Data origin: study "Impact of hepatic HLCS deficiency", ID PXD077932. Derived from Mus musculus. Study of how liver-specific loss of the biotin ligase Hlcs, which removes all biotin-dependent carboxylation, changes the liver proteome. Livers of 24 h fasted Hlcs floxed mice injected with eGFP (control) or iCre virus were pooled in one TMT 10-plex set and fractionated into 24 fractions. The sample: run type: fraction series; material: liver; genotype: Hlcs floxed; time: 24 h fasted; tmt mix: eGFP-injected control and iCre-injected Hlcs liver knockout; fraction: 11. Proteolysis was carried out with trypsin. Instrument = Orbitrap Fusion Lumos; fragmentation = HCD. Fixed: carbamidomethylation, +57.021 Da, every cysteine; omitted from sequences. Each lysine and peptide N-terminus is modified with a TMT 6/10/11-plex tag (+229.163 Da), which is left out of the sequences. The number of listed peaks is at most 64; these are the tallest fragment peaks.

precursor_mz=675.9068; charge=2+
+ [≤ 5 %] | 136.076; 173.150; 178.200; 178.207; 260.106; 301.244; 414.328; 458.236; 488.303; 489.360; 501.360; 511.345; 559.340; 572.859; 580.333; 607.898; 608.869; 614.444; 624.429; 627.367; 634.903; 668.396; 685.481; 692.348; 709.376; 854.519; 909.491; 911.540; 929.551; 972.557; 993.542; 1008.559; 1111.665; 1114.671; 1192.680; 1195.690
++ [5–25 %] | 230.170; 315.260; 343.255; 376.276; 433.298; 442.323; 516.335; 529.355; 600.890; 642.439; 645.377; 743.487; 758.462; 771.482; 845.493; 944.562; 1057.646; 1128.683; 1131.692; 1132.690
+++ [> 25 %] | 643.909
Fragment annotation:
- 376.276: y(1) +K
- 433.298: y(2) +G
- 580.333: y(3) +M(ox)
- 709.376: y(4) +E
- 909.491: y(6) +SL
- 1008.559: y(7) +V
- 343.255: b(1) +L
- 442.323: b(2) +V
- 529.355: b(3) +S
- 642.439: b(4) +L
- 771.482: b(5) +E
- 516.335: y(3)-CH4SO
- 645.377: y(4)-CH4SO
- 692.348: y(4)-NH3
- 758.462: y(5)-CH4SO
- 845.493: y(6)-CH4SO
- 944.562: y(7)-CH4SO
- 511.345: b(3)-H2O
- 624.429: b(4)-H2O
- 854.519: b(6)-CH4SO
- 911.540: b(7)-CH4SO
- 315.260: a(1)
- 414.328: a(2)
- 501.360: a(3)
- 614.444: a(4)
- 743.487: a(5)
- 643.909: p-CH4SO^2+
- 230.170: whole tag
Suggested sequence: LVSLEM(ox)GK 99%
Precursor mass error: -0.3 ppm; Share of listed intensity explained: 74%; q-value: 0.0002; Protein: Alpha-aminoadipic semialdehyde dehydrogenase (Aldh7a1, Q9DBF1); Location: 131-138; Residues the ladder does not order: none